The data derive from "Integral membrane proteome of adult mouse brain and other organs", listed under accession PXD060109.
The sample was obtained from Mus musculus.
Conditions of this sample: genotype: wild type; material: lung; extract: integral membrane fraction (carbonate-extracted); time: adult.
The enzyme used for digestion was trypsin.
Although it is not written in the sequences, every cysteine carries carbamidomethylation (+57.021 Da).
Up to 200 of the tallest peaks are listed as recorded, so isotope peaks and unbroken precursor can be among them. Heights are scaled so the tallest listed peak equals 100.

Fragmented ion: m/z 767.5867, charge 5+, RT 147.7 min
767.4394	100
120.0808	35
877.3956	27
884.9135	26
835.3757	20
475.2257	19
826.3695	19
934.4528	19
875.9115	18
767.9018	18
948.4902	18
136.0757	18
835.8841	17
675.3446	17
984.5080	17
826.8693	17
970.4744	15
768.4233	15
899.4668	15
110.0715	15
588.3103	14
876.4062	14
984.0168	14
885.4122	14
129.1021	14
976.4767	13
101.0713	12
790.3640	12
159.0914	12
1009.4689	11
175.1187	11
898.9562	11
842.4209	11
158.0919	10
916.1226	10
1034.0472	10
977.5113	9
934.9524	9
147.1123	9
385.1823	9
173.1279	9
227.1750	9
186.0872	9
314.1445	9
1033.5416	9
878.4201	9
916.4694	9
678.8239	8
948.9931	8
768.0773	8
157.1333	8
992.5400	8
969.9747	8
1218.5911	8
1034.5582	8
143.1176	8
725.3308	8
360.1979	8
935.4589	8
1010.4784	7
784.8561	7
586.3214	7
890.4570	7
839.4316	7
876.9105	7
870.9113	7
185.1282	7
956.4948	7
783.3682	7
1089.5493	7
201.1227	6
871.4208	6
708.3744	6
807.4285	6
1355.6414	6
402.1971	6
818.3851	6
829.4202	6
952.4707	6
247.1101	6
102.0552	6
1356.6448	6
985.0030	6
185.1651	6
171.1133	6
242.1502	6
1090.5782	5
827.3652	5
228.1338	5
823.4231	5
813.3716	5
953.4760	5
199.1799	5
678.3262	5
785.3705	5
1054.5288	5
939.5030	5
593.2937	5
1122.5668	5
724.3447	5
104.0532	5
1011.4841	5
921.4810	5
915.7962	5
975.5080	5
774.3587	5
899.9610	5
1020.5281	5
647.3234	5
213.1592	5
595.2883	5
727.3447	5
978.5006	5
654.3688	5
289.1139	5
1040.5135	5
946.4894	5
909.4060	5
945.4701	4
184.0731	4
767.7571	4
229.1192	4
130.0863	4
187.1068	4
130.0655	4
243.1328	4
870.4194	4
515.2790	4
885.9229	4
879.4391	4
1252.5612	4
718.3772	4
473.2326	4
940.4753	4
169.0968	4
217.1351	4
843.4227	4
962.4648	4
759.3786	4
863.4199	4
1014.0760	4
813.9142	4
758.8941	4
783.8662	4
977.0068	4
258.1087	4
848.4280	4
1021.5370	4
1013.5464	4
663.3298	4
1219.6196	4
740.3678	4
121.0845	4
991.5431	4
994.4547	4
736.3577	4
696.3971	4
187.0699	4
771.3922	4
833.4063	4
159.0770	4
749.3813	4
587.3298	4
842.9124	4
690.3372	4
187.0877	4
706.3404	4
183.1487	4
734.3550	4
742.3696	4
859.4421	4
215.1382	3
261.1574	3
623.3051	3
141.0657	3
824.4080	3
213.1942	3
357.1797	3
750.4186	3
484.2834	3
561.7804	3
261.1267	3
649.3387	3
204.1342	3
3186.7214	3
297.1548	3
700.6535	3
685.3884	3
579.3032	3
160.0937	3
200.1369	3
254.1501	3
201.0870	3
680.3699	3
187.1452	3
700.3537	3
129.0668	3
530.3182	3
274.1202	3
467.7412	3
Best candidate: NAQAPAHPSAHLEEDTVVAVLNTIHEIVSDSLDNAR [confident]
Modified residues: none; Chemical formula: C163H261N49O58; Monoisotopic mass: 3832.8980 Da; Precursor error: -0.2 ppm; Bond coverage: 24 of 35; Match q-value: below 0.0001; Protein's organism: Mus musculus; Precursor neutral mass: 3832.897 Da; Stretches of unproven order: N1-A2, P5-H7, P8-A10, H11-E14, N22-I24, N34-A35
Ions assigned:
877.40  y8
884.91  b17(2+)
835.38  b16(2+)
475.23  y4
826.37  b16-H2O(2+)
934.45  b18(2+)
875.91  b17-H2O(2+)
948.49  y17(2+)
835.88  b16(2+) 13C
675.34  y6
826.87  b16-H2O(2+) 13C
970.47  b19(2+) 13C
110.07  imm. H
588.31  y5
876.41  b17-H2O(2+) 13C
984.02  y18(2+)
885.41  b17(2+) 13C
976.48  y9
101.07  imm. Q
790.36  y7
175.12  y1
898.96  y16(2+)
842.42  y15(2+)
158.09  a2
916.12  b26(3+) 13C
1034.05  y19(2+) 13C
934.95  b18(2+) 13C
385.18  b4
173.13  TV-CO internal
186.09  b2
314.14  b3
1033.54  y19(2+)
678.82  y12(2+) 13C
948.99  y17(2+) 13C
969.97  b19(2+)
1218.59  y11
143.12  VA-CO internal
360.20  y3
935.46  b18(2+) 13C2
784.86  b15(2+)
890.46  y16-NH3(2+)
876.91  b17-H2O(2+) 13C2
1089.55  y10
201.12  TV internal
1355.64  y12
102.06  imm. E
1356.64  y12 13C
185.17  VL-CO internal
171.11  VA internal
827.37  b16-H2O(2+) 13C2
228.13  LN internal
678.33  y12(2+)
939.50  y17-H2O(2+)
915.80  b26(3+)
975.51  y18-NH3(2+)
213.16  VL internal
727.34  b14(2+)
945.47  b10
229.12  LD internal
187.11  VS internal
243.13  LE internal
473.23  b10(2+)
169.10  AP internal
833.41  y15-H2O(2+)
159.08  SA internal
690.34  b7
215.14  TI internal
623.31  b18(3+)
141.07  SA-H2O internal
297.15  QAP internal
200.14  LN-CO internal
187.15  TI-CO internal
Likely also present: SSNLLAVETASLEEQLQGWGEVMLM[Oxidation]ADK (4+, m/z 767.13): y1 147.11, b3 289.11, b4 402.20, b5 515.28, b6 586.32, y5 593.29, b7 685.39, y9 1009.47, y11 1252.56